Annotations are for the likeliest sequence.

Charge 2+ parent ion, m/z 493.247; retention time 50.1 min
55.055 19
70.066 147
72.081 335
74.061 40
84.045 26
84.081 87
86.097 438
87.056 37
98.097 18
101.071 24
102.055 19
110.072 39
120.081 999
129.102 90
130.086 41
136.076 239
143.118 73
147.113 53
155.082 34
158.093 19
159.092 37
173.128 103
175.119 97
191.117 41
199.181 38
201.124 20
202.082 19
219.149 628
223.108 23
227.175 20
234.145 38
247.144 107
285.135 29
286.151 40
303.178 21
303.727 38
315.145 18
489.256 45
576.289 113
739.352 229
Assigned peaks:
- V immonium, 72.081
- Q-17 immonium, 84.045
- Q immonium, 101.071
- F immonium, 120.081
- Y immonium, 136.076
- y_1-17, 158.093
- W immonium, 159.092
- y_1, 175.119
- a_2, 219.149
- b_2, 247.144
- y_2-17, 286.151
- y_2, 303.178
- int(WQ), 315.145
- y_3, 489.256
- y_4, 576.289
- y_5, 739.352
Proposed peptide: FVYSWQR (confidence 99%)
Formula: C48H64N12O11; Calculated mass: 984.4818 Da; Matched intensity: 66%; Precursor neutral mass: 984.479 Da; Cleavage: one end was not made by the enzyme; Residues the ladder does not order: F1-V2

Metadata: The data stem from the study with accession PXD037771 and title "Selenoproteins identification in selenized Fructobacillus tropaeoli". The sample originates from Fructobacillus tropaeoli. Sample details: strain: CRL 2034; material: cell-free extract; medium: MRSf; time: 24 h growth; extract: size-exclusion chromatography selenium peak fraction, trypsin digest. Cleavage enzyme: trypsin. Fragmentation by HCD; spectra measured on Q Exactive HF.